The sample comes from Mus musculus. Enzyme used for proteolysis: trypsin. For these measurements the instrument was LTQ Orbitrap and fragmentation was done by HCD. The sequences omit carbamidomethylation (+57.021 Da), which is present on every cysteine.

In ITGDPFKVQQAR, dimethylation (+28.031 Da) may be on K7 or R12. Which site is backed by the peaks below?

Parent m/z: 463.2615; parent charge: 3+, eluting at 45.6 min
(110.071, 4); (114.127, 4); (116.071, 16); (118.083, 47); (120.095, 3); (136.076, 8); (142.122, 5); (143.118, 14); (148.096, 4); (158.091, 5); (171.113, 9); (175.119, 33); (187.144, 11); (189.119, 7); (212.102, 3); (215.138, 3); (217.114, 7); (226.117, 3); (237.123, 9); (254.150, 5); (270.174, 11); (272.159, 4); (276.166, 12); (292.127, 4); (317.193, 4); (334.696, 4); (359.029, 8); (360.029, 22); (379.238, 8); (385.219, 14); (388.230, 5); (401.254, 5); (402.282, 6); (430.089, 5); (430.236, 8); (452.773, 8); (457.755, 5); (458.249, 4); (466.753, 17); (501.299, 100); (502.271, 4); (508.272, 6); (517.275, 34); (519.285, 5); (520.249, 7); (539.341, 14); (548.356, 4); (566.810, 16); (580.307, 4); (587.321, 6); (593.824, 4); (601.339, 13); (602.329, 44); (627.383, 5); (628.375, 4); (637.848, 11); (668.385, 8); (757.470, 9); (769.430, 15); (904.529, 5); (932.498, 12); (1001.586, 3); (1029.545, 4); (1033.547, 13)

Compatible with y1 at 175.119, y4 at 502.271 and y5 at 601.339: K7. Not compatible: R12. The modification is located at K7, i.e. ITGDPFK[Dimethyl]VQQAR.

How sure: fairly confident
Annotation: 501.299 y8^2+, 175.119 y1, 769.430 b7-18, 385.219 b7-18^2+, 601.339 y5, 637.848 y11^2+, 187.144 a2, 757.470 y6, 379.238 y6^2+, 452.773 y7^2+, 587.321 y10^2+, 904.529 y7, 158.091 y1-17, 401.254 int. PFK[Dimethyl], 254.150 b3-18, 272.159 b3, 502.271 y4, 215.138 b2, 1001.586 y8